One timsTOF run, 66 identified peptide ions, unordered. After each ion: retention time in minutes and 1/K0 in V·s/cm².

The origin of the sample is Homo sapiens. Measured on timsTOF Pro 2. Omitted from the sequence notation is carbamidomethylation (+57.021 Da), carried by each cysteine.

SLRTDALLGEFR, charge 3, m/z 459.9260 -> 1/K0 0.793, RT 27.1 min
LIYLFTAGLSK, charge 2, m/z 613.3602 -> 1/K0 0.932, RT 44.7 min
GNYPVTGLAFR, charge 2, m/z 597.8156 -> 1/K0 0.908, RT 31.3 min
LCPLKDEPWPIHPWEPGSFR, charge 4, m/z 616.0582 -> 1/K0 0.954, RT 43.2 min
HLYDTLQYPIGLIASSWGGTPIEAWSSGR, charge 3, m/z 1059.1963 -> 1/K0 1.081, RT 52.9 min
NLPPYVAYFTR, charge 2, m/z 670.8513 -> 1/K0 0.953, RT 42.3 min
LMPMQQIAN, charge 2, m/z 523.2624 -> 1/K0 0.840, RT 30.6 min
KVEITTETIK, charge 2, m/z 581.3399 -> 1/K0 0.883, RT 14.7 min
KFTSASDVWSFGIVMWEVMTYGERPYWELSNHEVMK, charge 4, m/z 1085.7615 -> 1/K0 1.128, RT 53.9 min
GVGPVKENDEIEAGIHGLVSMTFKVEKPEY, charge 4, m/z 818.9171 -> 1/K0 1.059, RT 46.4 min
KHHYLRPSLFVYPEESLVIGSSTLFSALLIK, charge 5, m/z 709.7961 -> 1/K0 0.886, RT 53.5 min
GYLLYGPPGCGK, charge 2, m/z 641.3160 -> 1/K0 0.938, RT 28.2 min
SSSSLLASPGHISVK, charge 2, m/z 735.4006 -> 1/K0 1.047, RT 22.4 min
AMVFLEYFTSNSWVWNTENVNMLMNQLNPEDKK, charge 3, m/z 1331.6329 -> 1/K0 1.168, RT 54.1 min
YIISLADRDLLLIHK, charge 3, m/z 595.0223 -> 1/K0 0.858, RT 41.3 min
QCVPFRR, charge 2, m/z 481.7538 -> 1/K0 0.816, RT 10.1 min
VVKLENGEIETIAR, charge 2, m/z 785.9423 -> 1/K0 1.075, RT 24.0 min
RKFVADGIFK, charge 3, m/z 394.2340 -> 1/K0 0.732, RT 17.9 min
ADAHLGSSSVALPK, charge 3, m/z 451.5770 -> 1/K0 0.771, RT 18.8 min
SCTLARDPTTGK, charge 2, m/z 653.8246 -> 1/K0 0.920, RT 9.4 min
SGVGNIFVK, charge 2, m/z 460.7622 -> 1/K0 0.803, RT 22.9 min
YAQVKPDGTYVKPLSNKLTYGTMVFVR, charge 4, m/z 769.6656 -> 1/K0 0.992, RT 36.9 min
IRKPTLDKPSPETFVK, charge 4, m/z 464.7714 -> 1/K0 0.842, RT 18.2 min
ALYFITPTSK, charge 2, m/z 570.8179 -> 1/K0 0.892, RT 32.3 min
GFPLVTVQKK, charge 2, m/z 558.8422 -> 1/K0 0.896, RT 21.5 min
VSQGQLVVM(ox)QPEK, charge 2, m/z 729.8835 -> 1/K0 0.983, RT 16.9 min
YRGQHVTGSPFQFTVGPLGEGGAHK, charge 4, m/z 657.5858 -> 1/K0 0.976, RT 29.4 min
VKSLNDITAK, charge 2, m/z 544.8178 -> 1/K0 0.871, RT 12.3 min
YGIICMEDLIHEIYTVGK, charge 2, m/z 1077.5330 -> 1/K0 1.304, RT 52.1 min
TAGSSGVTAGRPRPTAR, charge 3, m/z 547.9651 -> 1/K0 0.876, RT 8.6 min
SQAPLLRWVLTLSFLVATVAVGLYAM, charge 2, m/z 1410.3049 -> 1/K0 1.439, RT 55.2 min
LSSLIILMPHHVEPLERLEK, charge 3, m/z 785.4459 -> 1/K0 1.019, RT 40.3 min
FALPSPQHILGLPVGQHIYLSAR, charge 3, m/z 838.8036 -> 1/K0 1.123, RT 46.5 min
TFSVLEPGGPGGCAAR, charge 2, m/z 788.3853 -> 1/K0 1.016, RT 28.4 min
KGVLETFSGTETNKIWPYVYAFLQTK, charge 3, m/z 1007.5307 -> 1/K0 1.075, RT 51.4 min
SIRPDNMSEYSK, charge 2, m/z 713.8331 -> 1/K0 0.956, RT 12.7 min
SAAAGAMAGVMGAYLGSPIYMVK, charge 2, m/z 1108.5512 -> 1/K0 1.247, RT 50.3 min
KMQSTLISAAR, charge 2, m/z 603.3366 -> 1/K0 0.904, RT 13.5 min
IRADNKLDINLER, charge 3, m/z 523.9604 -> 1/K0 0.831, RT 20.1 min
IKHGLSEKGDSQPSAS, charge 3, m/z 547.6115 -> 1/K0 0.771, RT 8.4 min
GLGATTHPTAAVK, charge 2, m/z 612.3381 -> 1/K0 0.938, RT 10.9 min
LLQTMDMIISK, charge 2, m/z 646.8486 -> 1/K0 0.946, RT 38.4 min
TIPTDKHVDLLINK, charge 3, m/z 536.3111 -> 1/K0 0.827, RT 23.3 min
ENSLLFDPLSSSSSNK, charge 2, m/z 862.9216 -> 1/K0 1.074, RT 40.9 min
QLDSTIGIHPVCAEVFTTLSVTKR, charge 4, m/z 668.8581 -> 1/K0 0.936, RT 42.5 min
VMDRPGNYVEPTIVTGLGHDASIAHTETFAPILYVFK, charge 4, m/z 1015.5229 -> 1/K0 1.163, RT 50.6 min
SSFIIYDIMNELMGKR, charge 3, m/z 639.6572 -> 1/K0 0.863, RT 53.7 min
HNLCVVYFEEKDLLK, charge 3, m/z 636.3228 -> 1/K0 0.928, RT 34.8 min
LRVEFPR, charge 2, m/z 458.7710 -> 1/K0 0.839, RT 20.2 min
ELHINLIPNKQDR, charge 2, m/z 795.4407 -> 1/K0 1.044, RT 23.7 min
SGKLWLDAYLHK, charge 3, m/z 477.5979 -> 1/K0 0.785, RT 30.1 min
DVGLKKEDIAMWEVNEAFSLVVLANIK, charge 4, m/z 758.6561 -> 1/K0 0.986, RT 53.4 min
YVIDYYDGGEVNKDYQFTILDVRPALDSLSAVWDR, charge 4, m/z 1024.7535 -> 1/K0 0.997, RT 52.4 min
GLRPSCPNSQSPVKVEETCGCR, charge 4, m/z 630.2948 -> 1/K0 0.896, RT 15.0 min
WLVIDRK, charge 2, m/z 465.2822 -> 1/K0 0.824, RT 20.0 min
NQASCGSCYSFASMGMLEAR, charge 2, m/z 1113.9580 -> 1/K0 1.194, RT 38.7 min
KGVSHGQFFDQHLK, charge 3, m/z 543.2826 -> 1/K0 0.839, RT 12.7 min
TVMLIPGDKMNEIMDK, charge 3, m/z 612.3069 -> 1/K0 0.812, RT 37.0 min
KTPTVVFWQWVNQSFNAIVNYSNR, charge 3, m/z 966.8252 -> 1/K0 1.008, RT 53.6 min
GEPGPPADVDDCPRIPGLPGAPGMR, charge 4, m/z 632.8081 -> 1/K0 0.866, RT 30.3 min
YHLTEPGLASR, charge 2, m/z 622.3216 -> 1/K0 0.932, RT 17.7 min
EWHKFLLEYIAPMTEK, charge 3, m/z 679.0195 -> 1/K0 0.882, RT 44.1 min
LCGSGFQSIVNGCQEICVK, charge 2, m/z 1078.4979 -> 1/K0 1.205, RT 36.5 min
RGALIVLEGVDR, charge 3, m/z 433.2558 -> 1/K0 0.772, RT 28.5 min
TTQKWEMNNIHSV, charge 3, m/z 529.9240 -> 1/K0 0.802, RT 20.5 min
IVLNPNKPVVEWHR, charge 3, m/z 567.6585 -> 1/K0 0.872, RT 25.1 min